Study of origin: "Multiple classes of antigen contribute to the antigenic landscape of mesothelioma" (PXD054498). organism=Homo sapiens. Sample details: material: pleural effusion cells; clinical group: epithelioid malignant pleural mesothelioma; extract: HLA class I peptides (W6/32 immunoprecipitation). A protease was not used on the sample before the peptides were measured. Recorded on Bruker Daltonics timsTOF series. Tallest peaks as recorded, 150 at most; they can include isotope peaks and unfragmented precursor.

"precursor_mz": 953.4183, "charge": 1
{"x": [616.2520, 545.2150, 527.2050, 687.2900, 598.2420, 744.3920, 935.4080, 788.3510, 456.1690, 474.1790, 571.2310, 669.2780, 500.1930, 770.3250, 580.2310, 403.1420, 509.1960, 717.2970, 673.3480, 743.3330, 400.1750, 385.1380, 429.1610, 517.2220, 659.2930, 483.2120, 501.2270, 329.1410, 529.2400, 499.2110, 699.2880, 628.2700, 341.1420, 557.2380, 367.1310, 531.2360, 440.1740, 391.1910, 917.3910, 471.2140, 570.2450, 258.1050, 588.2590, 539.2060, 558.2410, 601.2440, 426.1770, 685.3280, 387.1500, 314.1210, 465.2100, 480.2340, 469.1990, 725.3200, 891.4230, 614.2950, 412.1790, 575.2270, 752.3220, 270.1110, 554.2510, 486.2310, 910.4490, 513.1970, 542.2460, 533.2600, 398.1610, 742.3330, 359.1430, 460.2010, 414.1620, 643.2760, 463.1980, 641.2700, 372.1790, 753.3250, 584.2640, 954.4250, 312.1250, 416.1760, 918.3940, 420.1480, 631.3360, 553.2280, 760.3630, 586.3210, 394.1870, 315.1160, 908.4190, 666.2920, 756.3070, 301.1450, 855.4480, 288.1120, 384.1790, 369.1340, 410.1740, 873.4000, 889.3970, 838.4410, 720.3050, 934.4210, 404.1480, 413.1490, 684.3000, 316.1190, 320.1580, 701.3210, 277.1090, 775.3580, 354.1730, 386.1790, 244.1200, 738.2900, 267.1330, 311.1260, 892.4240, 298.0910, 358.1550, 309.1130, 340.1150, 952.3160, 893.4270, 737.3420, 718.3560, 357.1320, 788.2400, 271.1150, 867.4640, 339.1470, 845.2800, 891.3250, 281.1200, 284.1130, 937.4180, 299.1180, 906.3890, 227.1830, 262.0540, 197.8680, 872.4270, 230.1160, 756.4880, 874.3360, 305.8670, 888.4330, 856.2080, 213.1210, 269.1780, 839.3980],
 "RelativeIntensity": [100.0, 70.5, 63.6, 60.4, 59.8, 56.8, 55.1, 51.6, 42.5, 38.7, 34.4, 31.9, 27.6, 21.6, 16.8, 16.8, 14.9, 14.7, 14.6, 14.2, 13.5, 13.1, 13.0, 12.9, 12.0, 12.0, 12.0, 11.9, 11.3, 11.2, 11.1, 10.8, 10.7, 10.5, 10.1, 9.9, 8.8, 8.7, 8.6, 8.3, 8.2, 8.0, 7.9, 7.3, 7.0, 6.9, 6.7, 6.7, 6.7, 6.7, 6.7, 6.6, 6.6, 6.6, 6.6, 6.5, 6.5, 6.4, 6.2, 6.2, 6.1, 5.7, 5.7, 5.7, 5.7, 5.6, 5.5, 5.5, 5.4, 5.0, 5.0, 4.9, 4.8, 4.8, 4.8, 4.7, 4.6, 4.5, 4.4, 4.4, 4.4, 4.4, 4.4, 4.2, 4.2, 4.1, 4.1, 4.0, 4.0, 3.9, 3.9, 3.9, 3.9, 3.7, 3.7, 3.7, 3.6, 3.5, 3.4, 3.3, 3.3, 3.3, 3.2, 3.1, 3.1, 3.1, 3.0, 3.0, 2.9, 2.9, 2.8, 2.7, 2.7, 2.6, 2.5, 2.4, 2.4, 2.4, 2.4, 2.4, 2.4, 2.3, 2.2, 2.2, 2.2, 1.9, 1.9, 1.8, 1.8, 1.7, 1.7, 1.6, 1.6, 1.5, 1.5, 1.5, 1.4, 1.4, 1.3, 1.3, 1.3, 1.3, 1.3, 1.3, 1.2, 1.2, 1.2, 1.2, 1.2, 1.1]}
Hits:
- SEADAAAATF	99%
PTMs: none
Elemental formula: C40H60N10O17
Precursor error: -2.9 ppm
Share of listed intensity explained: 46%
Backbone bonds with an ion: 7 of 9
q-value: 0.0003
Source protein: Galactose-1-phosphate uridylyltransferase (GALT, P07902)
Species: Homo sapiens
Neutral mass: 952.411 Da
Interpreted peaks:
internal ADA 258.1050
y(2) 267.1330
b(3) 288.1120
y(3)-H2O 320.1580
internal ADAA 329.1410
internal EADA 387.1500
y(4)-H2O 391.1910
b(4) 403.1420
b(4) isotope 404.1480
b(5)-H2O 456.1690
b(5) 474.1790
y(5) 480.2340
a(6) 517.2220
b(6)-H2O 527.2050
y(6)-H2O 533.2600
b(6) 545.2150
a(7) 588.2590
b(7)-H2O 598.2420
b(7) 616.2520
a(8) 659.2930
y(7) 666.2920
b(8)-H2O 669.2780
b(8) 687.2900
y(8) 737.3420
b(9)-H2O 770.3250
precursor-H2O 935.4080